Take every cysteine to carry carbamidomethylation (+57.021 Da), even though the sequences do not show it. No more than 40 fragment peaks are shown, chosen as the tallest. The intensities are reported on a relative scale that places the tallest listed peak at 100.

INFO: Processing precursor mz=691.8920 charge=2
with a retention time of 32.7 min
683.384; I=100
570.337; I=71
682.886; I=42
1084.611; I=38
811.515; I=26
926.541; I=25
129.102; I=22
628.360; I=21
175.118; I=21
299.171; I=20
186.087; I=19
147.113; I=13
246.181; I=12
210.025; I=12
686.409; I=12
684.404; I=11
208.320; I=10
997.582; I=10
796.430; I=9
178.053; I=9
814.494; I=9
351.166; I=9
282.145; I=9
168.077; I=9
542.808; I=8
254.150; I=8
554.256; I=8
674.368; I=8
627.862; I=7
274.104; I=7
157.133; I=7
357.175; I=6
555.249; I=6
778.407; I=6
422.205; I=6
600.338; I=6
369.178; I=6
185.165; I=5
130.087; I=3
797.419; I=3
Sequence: QGISADKLPQAVR
Match confidence: 99%
PTMs: none | Formula: C59H103N19O19 | Mass error: +1.2 ppm | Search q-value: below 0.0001 | Protein match: DUF2505 domain-containing protein (RAM_02310, A0A9R0U5W6) | Residues: 58-70 | Protein's organism: Amycolatopsis mediterranei | Residues whose order the peaks leave open: K7-L8, P9-V12
Ion assignments: 168.08 [b2-H2O], 175.12 [y1], 186.09 [b2], 274.10 [internal SAD], 282.15 [b3-NH3], 299.17 [b3], 369.18 [b4-NH3], 542.81 [y10++], 554.26 [b6-H2O], 570.34 [y5], 627.86 [y12++], 682.89 [parent-H2O++], 683.38 [parent-NH3++], 811.52 [y7], 926.54 [y8], 997.58 [y9], 1084.61 [y10]

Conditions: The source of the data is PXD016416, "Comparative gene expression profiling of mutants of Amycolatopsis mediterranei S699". The sample originates from Amycolatopsis mediterranei S699. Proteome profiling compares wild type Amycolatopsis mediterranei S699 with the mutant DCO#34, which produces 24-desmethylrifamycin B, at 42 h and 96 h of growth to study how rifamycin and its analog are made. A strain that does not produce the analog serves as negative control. Sample details: material: cells. The peptides result from digestion with trypsin. Instrument of acquisition: Q Exactive.